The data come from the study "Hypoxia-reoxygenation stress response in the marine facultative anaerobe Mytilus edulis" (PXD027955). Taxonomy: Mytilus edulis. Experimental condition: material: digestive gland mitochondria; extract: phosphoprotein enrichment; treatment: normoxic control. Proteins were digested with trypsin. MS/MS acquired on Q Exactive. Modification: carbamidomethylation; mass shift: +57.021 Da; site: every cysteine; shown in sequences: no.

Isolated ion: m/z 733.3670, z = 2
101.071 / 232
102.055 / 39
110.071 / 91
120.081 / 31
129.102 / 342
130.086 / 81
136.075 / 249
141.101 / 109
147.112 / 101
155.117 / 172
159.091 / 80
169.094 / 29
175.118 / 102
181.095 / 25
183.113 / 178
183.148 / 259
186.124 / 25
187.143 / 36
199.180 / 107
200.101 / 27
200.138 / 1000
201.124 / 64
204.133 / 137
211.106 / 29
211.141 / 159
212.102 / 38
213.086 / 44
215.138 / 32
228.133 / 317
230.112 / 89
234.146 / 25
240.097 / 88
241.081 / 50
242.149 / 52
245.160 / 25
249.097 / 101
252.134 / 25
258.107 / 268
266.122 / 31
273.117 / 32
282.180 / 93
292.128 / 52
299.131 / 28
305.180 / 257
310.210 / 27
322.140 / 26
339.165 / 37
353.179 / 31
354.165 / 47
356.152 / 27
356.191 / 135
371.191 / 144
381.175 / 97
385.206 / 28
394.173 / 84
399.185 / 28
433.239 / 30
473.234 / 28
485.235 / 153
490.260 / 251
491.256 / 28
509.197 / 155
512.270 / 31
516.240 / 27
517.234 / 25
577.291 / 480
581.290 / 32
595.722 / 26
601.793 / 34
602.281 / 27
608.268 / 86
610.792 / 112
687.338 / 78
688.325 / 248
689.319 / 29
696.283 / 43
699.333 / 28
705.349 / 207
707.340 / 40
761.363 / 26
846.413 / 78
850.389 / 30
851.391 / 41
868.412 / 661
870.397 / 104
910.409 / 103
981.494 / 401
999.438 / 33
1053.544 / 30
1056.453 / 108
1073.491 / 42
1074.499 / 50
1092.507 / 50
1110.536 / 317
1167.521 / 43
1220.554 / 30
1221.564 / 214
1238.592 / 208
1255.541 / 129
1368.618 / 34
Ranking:
1. NIQELYQSGQTGK: 99%
PTMs: none | Chemical formula: C62H100N18O23 | Calculated monoisotopic mass: 1464.7209 Da | Share of listed intensity explained: 66% | Backbone bonds with an ion: 11 of 12 | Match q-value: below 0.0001 | Protein's organism: Mytilus edulis | Precursor neutral mass: 1464.719 Da | Residues whose order the peaks leave open: N1-I2
Peak assignments: y_1 +K (147.112); y_2 +G (204.133); y_3 +T (305.180); y_4 +Q (433.239); y_5 +G (490.260); y_6 +S (577.291); y_7 +Q (705.349); y_7^2+ (353.179); y_8 +Y (868.412); y_9 +L (981.494); y_9^2+ (491.256); y_10 +E (1110.536); y_11 +Q (1238.592); b_2 +NI (228.133); b_3 +Q (356.191); b_4 +E (485.235); y_1-H2O (129.102); y_1-NH3 (130.086); y_2-H2O (186.124); y_5-NH3 (473.234); y_7-H2O (687.338); y_7-NH3 (688.325); y_8-NH3 (851.391); y_11-NH3 (1221.564); y_11-H2O^2+ (610.792); b_2-NH3 (211.106); b_3-NH3 (339.165); b_5-NH3 (581.290); a_2 (200.138); int(QT-H2O) (212.102); int(QT) (230.112); int(QE-H2O) (240.097); int(IQ) (242.149); int(QE) (258.107); int(QSG) (273.117); int(YQ) (292.128); int(IQE) (371.191); imm Q (101.071); imm E (102.055); imm Y (136.075)